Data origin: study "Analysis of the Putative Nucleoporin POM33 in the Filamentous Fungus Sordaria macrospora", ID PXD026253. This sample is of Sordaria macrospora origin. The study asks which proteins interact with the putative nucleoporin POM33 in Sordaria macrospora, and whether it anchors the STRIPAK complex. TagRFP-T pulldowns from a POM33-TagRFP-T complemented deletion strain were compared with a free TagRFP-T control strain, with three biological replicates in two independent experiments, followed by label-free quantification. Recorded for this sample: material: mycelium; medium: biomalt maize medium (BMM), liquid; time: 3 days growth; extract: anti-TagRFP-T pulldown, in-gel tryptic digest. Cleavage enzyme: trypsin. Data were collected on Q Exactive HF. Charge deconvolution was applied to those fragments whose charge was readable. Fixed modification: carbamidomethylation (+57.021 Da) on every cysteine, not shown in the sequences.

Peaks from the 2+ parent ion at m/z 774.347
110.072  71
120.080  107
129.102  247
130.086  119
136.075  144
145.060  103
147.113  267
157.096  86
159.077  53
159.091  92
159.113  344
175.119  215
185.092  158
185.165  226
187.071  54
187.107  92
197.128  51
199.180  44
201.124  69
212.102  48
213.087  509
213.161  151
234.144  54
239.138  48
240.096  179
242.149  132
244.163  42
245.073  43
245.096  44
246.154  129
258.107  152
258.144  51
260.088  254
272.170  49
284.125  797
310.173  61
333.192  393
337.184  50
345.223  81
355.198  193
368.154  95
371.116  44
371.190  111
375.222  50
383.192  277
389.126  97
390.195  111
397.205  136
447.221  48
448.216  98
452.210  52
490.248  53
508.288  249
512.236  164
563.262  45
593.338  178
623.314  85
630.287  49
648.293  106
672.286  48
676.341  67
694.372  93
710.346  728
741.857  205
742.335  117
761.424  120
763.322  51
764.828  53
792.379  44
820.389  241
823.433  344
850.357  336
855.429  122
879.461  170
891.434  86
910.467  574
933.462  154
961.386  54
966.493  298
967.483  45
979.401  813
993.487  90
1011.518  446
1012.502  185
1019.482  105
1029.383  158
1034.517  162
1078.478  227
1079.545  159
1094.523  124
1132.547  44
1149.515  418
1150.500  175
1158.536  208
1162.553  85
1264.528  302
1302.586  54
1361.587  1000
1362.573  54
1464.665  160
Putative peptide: SVPDAVESDEADWK
P(correct): 99%
Mods: none
Molecular formula: C66H98N16O27
Monoisotopic mass: 1546.6787 Da
Matched intensity: 37%
Protein match: Uncharacterized protein (SMACR_02718, A0A8S9A042)
Taxon: Sordaria macrospora
Fragment matches: [(1361.587, "y12"), (979.401, "y8"), (284.125, "int(PDA)"), (1149.515, "y10"), (333.192, "y2"), (159.113, "a2"), (850.357, "y7"), (1264.528, "y11"), (383.192, "int(VPDA)"), (147.113, "y1"), (129.102, "y1-H2O"), (1078.478, "y9"), (512.236, "int(PDAVE)"), (130.086, "y1-NH3"), (648.293, "y5"), (448.216, "y3"), (159.091, "imm(W)"), (187.107, "b2"), (961.386, "y8-H2O"), (452.210, "b5-H2O"), (763.322, "y6"), (630.287, "y5-H2O"), (672.286, "y12-H2O 2+")]